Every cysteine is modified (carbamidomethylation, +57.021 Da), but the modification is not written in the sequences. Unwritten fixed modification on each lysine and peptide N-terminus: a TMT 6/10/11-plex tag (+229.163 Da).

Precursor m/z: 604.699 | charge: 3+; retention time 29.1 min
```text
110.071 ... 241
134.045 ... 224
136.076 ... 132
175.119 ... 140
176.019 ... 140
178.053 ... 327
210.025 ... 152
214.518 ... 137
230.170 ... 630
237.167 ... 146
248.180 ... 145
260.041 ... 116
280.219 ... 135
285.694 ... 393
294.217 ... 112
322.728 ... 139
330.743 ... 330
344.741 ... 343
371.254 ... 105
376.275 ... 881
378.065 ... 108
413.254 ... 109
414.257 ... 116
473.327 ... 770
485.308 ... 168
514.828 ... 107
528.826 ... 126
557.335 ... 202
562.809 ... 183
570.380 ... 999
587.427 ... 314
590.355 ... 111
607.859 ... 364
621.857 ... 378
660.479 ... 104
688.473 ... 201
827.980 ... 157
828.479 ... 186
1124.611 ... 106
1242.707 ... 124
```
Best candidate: KTPPSSGEPPK [high]
Matched intensity: 62%
Cleavages seen: 8 of 10
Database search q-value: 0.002
From protein: Microtubule-associated protein tau (MAPT, P10636)
Observed mass: 1811.075 Da
Specificity: one end was not made by the enzyme
Residues whose order the peaks leave open: P3-S5
Peak identities:
230.170  intact tag
237.167  y2^2
285.694  y3^2
294.217  b1^2
344.741  b2^2
376.275  y1
473.327  y2
485.308  b5^2
528.826  b6^2
557.335  b7^2
562.809  y9^2
570.380  y3
587.427  b1
621.857  b8^2
660.479  a2
688.473  b2
1124.611  y9
1242.707  b8

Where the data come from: Source organism: Homo sapiens. The study looks for new protein kinases that phosphorylate Tau, using fluorescence complementation mass spectrometry (FCMS) with Tau and kinase fluorescent fragment libraries. Candidate kinases were then tested by in vitro phosphorylation of Tau, with LC-MS/MS used to map the phosphosites. Sample details: treatment: in vitro phosphorylation by ZAP70. Enzyme: trypsin.